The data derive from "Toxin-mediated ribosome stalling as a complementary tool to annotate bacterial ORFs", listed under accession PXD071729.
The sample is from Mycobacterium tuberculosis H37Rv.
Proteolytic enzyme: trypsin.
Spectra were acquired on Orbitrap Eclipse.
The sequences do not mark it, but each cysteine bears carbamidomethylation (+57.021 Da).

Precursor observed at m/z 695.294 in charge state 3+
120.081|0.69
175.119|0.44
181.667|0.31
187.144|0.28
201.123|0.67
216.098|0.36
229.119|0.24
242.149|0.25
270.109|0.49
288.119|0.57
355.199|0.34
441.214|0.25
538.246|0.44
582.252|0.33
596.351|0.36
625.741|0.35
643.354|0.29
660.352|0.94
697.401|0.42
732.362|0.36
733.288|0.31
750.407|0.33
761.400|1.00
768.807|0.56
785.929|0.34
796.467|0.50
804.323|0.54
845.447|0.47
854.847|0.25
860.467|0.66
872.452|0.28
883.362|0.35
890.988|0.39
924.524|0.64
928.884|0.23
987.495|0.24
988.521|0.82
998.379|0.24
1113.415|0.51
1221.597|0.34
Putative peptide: EVFTAAGGTHDDWDEYDR
Certainty: firm
Mods: none; Calculated mass: 2082.8555 Da; Share of listed intensity explained: 34%; Bond coverage: 11 of 17; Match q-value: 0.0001; Neutral mass: 2082.860 Da; Residues the ladder does not order: E1-V2, G7-T9, W13-D14, E15-D17
Peak annotations:
- 120.081: imm(F)
- 175.119: y1
- 201.123: a2
- 216.098: internal-GGT
- 229.119: b2
- 582.252: y4
- 625.741: y9(2+)
- 733.288: y12(2+)
- 768.807: y13(2+)
- 804.323: y14(2+)
- 854.847: y15(2+)
- 883.362: y6
- 998.379: y7
- 1113.415: y8